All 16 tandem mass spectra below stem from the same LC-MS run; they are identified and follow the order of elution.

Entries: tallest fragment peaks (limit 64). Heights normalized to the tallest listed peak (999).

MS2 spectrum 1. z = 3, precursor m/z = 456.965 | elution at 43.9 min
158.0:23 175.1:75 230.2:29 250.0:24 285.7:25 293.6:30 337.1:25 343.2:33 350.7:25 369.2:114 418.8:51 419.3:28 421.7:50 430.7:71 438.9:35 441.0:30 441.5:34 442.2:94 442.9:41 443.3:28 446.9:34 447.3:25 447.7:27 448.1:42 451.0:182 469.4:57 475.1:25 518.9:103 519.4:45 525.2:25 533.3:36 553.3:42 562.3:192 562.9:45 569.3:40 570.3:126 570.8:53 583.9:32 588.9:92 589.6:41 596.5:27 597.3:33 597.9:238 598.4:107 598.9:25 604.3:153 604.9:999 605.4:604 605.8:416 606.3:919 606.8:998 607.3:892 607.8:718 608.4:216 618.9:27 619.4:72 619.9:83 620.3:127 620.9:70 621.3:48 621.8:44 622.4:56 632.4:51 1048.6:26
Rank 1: [+304.2071]-K[+304.2071]VTVSAR
Chance of being right: 90%
Modifications: a TMTpro tag on the N-terminus and a TMTpro tag on K1; Formula: C48[13C]14H111N13[15N]4O16
Labelled peaks:
175.1,y1
533.3,y5
632.4,y6
369.2,b1^2
518.9,b4^2
562.3,b5^2
597.9,b6^2
588.9,b6-H2O^2
451.0,prec-H2O^3

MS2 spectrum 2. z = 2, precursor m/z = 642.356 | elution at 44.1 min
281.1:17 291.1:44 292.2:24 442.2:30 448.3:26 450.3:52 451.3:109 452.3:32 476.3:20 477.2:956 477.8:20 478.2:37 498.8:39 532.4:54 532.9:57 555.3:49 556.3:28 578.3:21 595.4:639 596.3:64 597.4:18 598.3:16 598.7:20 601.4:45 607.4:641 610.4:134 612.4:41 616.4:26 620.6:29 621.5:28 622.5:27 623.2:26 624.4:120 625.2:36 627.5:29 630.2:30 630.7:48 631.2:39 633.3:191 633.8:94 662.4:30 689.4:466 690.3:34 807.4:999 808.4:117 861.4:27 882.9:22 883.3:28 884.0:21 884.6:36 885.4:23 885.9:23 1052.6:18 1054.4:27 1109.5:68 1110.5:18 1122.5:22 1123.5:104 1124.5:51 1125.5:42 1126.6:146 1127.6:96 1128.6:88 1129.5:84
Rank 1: [+304.2071]-GDPDGHLLR
Chance of being right: 90%
Modifications: a TMTpro tag on the N-terminus; Formula: C49[13C]7H91N15[15N]2O17
Labelled peaks:
595.4,y5
807.4,y7
477.2,b2
689.4,b4
883.3,b6
1109.5,b8
578.3,y5-NH3
633.3,prec-H2O^2
596.3,y5 13C
690.3,b4 13C
808.4,y7 13C
1110.5,b8 13C

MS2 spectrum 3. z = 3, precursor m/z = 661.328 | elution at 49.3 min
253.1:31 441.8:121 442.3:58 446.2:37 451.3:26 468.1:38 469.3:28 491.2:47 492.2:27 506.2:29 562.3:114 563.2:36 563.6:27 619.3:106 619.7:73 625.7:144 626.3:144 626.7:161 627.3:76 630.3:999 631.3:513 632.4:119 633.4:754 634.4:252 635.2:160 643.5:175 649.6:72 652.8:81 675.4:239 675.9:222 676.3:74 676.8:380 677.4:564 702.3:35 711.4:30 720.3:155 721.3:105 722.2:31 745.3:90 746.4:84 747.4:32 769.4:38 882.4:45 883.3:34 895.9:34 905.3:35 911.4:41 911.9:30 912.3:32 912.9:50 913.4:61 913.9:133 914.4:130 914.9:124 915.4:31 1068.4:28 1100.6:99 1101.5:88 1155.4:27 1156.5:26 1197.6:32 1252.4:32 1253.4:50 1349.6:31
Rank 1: [+304.2071]-WAAPPSGEHDPSPSSR
Chance of being right: 99%
Modifications: a TMTpro tag on the N-terminus; Formula: C80[13C]7H129N23[15N]2O28
Labelled peaks:
446.2,y4
630.3,y6
745.3,y7
882.4,y8
441.8,y8^2
506.2,y9^2
1068.4,y10
1155.4,y11
626.7,y12^2
1349.6,y13
675.4,y13^2
491.2,b1
562.3,b2
633.4,b3
914.4,b6
1100.6,b8
619.3,b9^2
676.8,b10^2
563.2,b2 13C
631.3,y6 13C
634.4,b3 13C
1101.5,b8 13C

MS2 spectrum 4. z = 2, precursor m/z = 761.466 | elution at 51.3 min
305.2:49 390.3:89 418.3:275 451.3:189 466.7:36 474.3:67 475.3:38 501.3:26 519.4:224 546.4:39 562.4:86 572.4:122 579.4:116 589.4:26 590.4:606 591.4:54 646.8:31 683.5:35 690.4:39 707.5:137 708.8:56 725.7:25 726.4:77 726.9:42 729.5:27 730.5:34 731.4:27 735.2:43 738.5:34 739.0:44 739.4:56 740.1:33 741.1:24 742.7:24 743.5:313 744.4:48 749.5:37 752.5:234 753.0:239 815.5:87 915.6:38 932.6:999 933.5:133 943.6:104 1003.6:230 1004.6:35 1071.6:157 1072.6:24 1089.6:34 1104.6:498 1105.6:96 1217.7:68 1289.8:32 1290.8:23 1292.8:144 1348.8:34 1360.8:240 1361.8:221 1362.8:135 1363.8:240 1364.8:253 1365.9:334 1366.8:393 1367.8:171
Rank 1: [+304.2071]-LTAPQQQK[+304.2071]
Chance of being right: 99%
Modifications: a TMTpro tag on the N-terminus and a TMTpro tag on K8; Formula: C55[13C]14H118N14[15N]4O19
Labelled peaks:
451.3,y1
579.4,y2
707.5,y3
932.6,y5
466.7,y5^2
1003.6,y6
1104.6,y7
418.3,b1
519.4,b2
590.4,b3
815.5,b5
943.6,b6
1071.6,b7
690.4,y3-NH3
501.3,b2-H2O
572.4,b3-H2O
390.3,a1
562.4,a3
752.5,prec-H2O^2
591.4,b3 13C
933.5,y5 13C
1004.6,y6 13C
1072.6,b7 13C
1105.6,y7 13C

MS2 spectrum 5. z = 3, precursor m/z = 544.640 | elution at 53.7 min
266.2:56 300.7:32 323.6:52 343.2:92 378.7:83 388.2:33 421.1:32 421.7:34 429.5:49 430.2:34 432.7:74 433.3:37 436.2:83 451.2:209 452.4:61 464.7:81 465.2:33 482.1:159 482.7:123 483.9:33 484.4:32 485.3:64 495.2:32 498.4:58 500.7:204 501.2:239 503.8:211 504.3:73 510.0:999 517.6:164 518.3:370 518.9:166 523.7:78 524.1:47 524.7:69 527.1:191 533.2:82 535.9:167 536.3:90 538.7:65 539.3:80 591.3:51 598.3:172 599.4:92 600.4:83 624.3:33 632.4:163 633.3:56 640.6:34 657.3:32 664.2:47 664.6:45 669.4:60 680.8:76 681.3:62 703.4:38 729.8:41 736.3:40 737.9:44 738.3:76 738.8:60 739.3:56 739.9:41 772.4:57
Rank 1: [+304.2071]-VLDAAPDDTVRR
Chance of being right: 90%
Modifications: a TMTpro tag on the N-terminus; Formula: C63[13C]7H119N19[15N]2O23
Labelled peaks:
501.2,y9^2
632.4,b3
703.4,b4
436.2,b6^2
633.3,b3 13C

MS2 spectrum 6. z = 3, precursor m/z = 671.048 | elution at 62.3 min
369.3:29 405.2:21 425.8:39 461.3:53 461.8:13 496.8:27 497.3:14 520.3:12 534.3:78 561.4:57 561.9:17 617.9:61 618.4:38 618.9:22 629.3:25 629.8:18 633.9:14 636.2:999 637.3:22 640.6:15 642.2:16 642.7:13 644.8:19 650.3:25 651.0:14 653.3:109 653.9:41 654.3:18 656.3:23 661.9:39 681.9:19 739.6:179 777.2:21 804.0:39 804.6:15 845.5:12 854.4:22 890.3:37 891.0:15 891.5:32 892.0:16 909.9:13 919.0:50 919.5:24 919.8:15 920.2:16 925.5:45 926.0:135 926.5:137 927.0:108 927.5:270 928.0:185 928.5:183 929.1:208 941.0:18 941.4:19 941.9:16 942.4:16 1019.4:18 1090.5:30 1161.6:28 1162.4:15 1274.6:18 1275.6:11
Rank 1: [+304.2071]-K[+304.2071]IAAEIQDETER
Chance of being right: 99%
Modifications: a TMTpro tag on the N-terminus and a TMTpro tag on K1; Formula: C74[13C]14H149N19[15N]4O29
Labelled peaks:
405.2,y3
534.3,y4
777.2,y6
890.3,y7
1090.5,y9
1161.6,y10
369.3,b1^2
425.8,b2^2
461.3,b3^2
496.8,b4^2
561.4,b5^2
617.9,b6^2
739.6,b8^2
804.0,b9^2
854.4,b10^2
919.0,b11^2
1162.4,y10 13C

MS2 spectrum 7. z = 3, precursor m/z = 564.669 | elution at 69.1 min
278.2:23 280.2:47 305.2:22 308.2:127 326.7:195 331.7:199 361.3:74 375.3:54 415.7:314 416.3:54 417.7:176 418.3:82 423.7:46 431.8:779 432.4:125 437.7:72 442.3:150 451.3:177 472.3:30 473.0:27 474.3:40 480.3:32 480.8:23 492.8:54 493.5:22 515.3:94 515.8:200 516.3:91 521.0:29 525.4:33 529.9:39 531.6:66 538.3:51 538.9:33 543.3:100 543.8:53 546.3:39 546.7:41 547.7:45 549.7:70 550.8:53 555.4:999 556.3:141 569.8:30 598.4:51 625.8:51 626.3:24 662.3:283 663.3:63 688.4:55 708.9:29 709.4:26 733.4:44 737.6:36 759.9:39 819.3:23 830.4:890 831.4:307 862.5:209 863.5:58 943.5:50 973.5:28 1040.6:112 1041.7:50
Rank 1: [+304.2071]-HLPPLPAPGVYAR
Chance of being right: 99%
Modifications: a TMTpro tag on the N-terminus; Formula: C74[13C]7H127N19[15N]2O18
Labelled peaks:
662.3,y6
331.7,y6^2
733.4,y7
830.4,y8
415.7,y8^2
943.5,y9
472.3,y9^2
1040.6,y10
521.0,y10^2
442.3,b1
555.4,b2
326.7,b3^2
375.3,b4^2
862.5,b5
431.8,b5^2
480.3,b6^2
515.8,b7^2
556.3,b2 13C
663.3,y6 13C
831.4,y8 13C
863.5,b5 13C
1041.7,y10 13C

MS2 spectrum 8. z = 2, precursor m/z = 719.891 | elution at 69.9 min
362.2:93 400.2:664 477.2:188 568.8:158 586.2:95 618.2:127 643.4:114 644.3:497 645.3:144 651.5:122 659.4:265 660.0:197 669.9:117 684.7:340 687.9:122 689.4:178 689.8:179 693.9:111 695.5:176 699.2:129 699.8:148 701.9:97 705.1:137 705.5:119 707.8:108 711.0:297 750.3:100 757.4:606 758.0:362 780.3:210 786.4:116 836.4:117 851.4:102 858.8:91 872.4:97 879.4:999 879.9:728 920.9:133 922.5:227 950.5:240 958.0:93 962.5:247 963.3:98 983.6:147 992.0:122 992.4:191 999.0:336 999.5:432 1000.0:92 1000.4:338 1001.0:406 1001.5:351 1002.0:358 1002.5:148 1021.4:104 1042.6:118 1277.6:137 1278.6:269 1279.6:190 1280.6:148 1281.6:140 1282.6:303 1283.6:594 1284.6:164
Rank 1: [+304.2071]-GDLVFFHSGR
Chance of being right: 90%
Modifications: a TMTpro tag on the N-terminus; Formula: C60[13C]7H100N16[15N]2O17
Labelled peaks:
750.3,y6
962.5,y8
362.2,b1
477.2,b2
689.4,b4
836.4,b5
983.6,b6
711.0,prec-H2O^2
963.3,y8 13C

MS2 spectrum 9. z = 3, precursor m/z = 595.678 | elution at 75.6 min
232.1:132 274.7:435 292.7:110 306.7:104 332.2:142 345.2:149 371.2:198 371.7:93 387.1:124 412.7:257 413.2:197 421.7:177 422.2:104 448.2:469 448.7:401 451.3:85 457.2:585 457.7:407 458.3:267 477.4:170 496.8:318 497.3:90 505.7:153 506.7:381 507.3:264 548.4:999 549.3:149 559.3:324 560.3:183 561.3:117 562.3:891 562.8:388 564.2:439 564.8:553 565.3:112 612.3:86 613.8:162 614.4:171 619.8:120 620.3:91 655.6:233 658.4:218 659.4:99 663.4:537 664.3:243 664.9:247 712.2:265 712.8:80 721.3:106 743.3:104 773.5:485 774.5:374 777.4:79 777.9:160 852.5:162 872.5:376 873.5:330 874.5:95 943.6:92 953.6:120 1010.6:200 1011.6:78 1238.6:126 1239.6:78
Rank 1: [+304.2071]-HGIETAVDVTLLGR
Chance of being right: 99%
Modifications: a TMTpro tag on the N-terminus; Formula: C72[13C]7H134N20[15N]2O24
Labelled peaks:
232.1,y2
345.2,y3
559.3,y5
658.4,y6
773.5,y7
387.1,y7^2
872.5,y8
943.6,y9
612.3,b3
306.7,b3^2
371.2,b4^2
421.7,b5^2
457.2,b6^2
506.7,b7^2
564.8,b8^2
613.8,b9^2
721.3,b11^2
777.9,b12^2
659.4,y6 13C

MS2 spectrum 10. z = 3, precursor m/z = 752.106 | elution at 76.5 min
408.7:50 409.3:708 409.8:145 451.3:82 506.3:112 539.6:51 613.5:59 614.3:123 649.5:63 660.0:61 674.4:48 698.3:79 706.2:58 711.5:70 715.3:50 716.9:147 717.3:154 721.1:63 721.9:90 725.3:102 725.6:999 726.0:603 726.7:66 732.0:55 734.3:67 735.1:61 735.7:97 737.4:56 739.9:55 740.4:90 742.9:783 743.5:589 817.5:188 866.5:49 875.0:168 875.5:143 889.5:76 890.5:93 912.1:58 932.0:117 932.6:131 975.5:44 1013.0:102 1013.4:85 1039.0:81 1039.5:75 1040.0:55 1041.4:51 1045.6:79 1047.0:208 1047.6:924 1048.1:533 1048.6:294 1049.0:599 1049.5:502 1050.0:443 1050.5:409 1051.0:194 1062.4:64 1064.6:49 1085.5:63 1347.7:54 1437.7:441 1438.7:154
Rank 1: [+304.2071]-SNPATYTGLLDPIRK[+304.2071]
Chance of being right: 90%
Modifications: a TMTpro tag on the N-terminus and a TMTpro tag on K15; Formula: C89[13C]14H170N22[15N]4O29
Labelled peaks:
451.3,y1
817.5,y4
409.3,y4^2
932.6,y5
1045.6,y6
740.4,y10^2
875.0,y13^2
932.0,y14^2
506.3,b2
674.4,b4
1039.5,b7
1437.7,b11
1438.7,b11 13C

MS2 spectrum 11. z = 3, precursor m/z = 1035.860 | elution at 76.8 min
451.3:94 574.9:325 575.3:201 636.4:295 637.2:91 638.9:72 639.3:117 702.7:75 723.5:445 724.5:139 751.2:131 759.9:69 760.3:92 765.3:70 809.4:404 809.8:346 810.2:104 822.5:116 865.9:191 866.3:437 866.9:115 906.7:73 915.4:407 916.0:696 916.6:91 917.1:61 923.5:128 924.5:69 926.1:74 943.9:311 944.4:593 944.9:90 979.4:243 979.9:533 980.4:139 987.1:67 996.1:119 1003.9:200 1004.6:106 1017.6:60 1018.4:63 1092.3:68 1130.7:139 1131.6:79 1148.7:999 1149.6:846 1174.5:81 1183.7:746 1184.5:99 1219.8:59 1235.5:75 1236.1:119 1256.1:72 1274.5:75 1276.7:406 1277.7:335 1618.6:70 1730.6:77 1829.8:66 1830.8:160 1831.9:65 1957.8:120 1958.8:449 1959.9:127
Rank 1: [+304.2071]-NSDFNGDGYEDVLVGAPGATVSGQK[+304.2071]
Chance of being right: 90%
Modifications: a TMTpro tag on the N-terminus and a TMTpro tag on K25; Formula: C122[13C]14H211N31[15N]4O47
Labelled peaks:
451.3,y1
636.4,y3
723.5,y4
822.5,y5
923.5,y6
1148.7,y9
574.9,y9^2
1219.8,y10
1276.7,y11
639.3,y11^2
1274.5,b9
759.9,b11^2
809.4,b12^2
1730.6,b13
866.3,b13^2
1829.8,b14
915.4,b14^2
944.4,b15^2
1957.8,b16
979.9,b16^2
1092.3,b19^2
1236.1,b22^2
1130.7,y9-H2O
1017.6,y18-H2O^2
751.2,b4-NH3
637.2,y3 13C
724.5,y4 13C
924.5,y6 13C
1149.6,y9 13C
1277.7,y11 13C

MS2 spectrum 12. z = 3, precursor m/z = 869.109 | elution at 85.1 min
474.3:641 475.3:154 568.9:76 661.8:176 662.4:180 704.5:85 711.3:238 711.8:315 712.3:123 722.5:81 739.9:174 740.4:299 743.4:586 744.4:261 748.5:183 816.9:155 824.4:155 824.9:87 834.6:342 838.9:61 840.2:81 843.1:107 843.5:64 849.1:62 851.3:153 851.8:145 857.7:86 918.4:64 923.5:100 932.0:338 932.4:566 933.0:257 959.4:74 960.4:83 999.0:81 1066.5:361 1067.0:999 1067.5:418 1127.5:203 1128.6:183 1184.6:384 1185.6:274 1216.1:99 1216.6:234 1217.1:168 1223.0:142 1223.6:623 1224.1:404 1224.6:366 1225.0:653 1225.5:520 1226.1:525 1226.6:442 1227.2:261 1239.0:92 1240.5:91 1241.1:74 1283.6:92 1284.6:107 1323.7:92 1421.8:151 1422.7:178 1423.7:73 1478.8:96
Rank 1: [+304.2071]-TGRPFSWWVGPASEPGDLGER
Chance of being right: 90%
Modifications: a TMTpro tag on the N-terminus; Formula: C112[13C]7H174N30[15N]2O34
Labelled peaks:
474.3,y4
743.4,y7
959.4,y9
1127.5,y11
1184.6,y12
1283.6,y13
568.9,b7^2
661.8,b8^2
1421.8,b9
711.8,b9^2
1478.8,b10
739.9,b10^2
824.4,b12^2
932.0,b14^2
1067.0,b17^2
1216.6,b20^2
475.3,y4 13C
744.4,y7 13C
1128.6,y11 13C
1185.6,y12 13C

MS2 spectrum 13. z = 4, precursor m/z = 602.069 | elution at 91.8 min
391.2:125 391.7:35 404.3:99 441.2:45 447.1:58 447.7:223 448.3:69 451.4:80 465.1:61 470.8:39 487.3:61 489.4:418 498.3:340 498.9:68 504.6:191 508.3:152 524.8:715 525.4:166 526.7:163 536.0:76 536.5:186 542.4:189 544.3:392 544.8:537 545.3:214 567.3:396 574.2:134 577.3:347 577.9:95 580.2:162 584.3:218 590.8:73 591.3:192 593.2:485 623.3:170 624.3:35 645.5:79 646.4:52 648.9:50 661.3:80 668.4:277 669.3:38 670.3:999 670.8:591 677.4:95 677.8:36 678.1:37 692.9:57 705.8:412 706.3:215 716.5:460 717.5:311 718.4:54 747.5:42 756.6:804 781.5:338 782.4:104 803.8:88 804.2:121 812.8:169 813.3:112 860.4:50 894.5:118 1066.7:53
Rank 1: [+304.2071]-LSYLLTAWTNRPEDEHR
Chance of being right: 99%
Modifications: a TMTpro tag on the N-terminus; Formula: C101[13C]7H166N28[15N]2O32
Labelled peaks:
441.2,y3
526.7,y8^2
577.3,y9^2
670.3,y10^2
705.8,y11^2
756.6,y12^2
504.6,y12^3
813.3,y13^2
542.4,y13^3
580.2,y14^3
668.4,b3
781.5,b4
894.5,b5
1066.7,b7
677.4,b9^2
661.3,y10-H2O^2
487.3,b2-H2O
669.3,b3 13C

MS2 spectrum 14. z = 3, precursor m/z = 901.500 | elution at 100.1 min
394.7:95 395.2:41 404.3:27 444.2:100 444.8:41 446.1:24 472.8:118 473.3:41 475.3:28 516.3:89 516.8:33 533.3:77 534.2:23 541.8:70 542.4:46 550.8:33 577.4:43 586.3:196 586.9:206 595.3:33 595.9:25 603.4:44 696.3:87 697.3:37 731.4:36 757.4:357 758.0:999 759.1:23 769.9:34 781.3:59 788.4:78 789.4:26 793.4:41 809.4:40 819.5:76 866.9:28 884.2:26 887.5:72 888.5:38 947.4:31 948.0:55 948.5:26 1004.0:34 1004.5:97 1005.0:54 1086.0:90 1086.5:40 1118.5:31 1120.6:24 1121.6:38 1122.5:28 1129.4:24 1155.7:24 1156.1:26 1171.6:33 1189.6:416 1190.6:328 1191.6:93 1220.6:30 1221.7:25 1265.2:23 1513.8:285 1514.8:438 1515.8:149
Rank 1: [+304.2071]-VAQQGVGSSAPPVVQALLYSAEAR
Chance of being right: 99%
Modifications: a TMTpro tag on the N-terminus; Formula: C113[13C]7H197N31[15N]2O37
Labelled peaks:
446.1,y4
533.3,y5
696.3,y6
809.4,y7
1121.6,y10
1220.6,y11
1513.8,y14
757.4,y14^2
404.3,b1
475.3,b2
603.4,b3
731.4,b4
788.4,b5
394.7,b5^2
887.5,b6
444.2,b6^2
472.8,b7^2
1118.5,b9
1189.6,b10
1004.5,b18^2
1086.0,b19^2
586.3,b3-NH3
1171.6,b10-H2O
1155.7,b21-H2O^2
516.3,y5-NH3 or b8^2
534.2,y5 13C
697.3,y6 13C
789.4,b5 13C
888.5,b6 13C
1122.5,y10 13C
1190.6,b10 13C
1221.7,y11 13C

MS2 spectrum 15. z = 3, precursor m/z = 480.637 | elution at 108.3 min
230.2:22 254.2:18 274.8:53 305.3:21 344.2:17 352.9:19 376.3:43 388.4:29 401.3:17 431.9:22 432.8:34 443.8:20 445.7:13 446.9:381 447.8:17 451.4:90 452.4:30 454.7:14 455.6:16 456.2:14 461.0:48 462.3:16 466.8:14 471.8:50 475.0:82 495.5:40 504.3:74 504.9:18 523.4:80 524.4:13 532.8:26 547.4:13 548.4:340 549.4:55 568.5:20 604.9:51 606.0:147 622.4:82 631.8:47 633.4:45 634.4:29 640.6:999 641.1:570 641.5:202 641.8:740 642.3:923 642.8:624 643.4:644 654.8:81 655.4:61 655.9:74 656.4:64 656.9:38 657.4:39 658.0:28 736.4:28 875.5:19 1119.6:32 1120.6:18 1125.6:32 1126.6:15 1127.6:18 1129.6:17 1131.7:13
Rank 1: [+304.2071]-AFVNRPK[+304.2071]
Chance of being right: 90%
Modifications: a TMTpro tag on the N-terminus and a TMTpro tag on K7; Formula: C54[13C]14H112N14[15N]4O15
Labelled peaks:
451.4,y1
548.4,y2
274.8,y2^2
532.8,y6^2
376.3,b1
523.4,b2
622.4,b3
736.4,b4
446.9,b5^2
475.0,prec-H2O^3
452.4,y1 13C
524.4,b2 13C
549.4,y2 13C

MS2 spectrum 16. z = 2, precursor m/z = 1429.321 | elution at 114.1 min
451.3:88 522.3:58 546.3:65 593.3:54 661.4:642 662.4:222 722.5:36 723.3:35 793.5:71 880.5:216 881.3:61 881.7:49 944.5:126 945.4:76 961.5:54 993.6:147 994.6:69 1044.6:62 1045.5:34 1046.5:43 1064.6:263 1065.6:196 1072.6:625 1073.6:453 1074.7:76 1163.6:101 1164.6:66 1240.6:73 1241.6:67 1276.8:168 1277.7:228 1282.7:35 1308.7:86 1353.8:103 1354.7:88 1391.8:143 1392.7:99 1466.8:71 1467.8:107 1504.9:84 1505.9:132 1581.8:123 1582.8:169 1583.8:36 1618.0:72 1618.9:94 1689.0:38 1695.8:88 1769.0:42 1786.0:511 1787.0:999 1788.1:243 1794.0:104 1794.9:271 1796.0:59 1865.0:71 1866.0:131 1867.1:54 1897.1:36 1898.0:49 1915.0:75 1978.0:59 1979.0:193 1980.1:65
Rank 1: [+304.2071]-LQDPWQPALLDLVALSAEAAK[+304.2071]
Chance of being right: 99%
Modifications: a TMTpro tag on the N-terminus and a TMTpro tag on K21; Formula: C119[13C]14H215N27[15N]4O37
Labelled peaks:
451.3,y1
522.3,y2
593.3,y3
722.5,y4
793.5,y5
880.5,y6
993.6,y7
1064.6,y8
1163.6,y9
1276.8,y10
1391.8,y11
1504.9,y12
1618.0,y13
1689.0,y14
1786.0,y15
546.3,b2
661.4,b3
944.5,b5
1072.6,b6
1240.6,b8
1353.8,b9
1466.8,b10
1581.8,b11
1794.0,b13
1865.0,b14
1978.0,b15
1046.5,y8-H2O
1769.0,y15-NH3
1897.1,y16-NH3
1044.6,a6
662.4,b3 13C
881.3,y6 13C
945.4,b5 13C
994.6,y7 13C
1065.6,y8 13C
1073.6,b6 13C
1164.6,y9 13C
1241.6,b8 13C
1354.7,b9 13C
1392.7,y11 13C
1898.0,y16-NH3 13C

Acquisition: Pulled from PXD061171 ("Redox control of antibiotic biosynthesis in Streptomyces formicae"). The sample comes from Streptomyces formicae. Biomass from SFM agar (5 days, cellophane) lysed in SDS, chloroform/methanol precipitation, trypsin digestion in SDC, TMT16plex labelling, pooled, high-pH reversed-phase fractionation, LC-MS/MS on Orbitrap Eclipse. Recorded for this sample: material: whole-cell biomass; medium: SFM agar; time: 5 days growth. The protease here was trypsin. MS/MS on Orbitrap Eclipse, fragmentation by CID. Fragment m/z values are accurate only to about 0.5.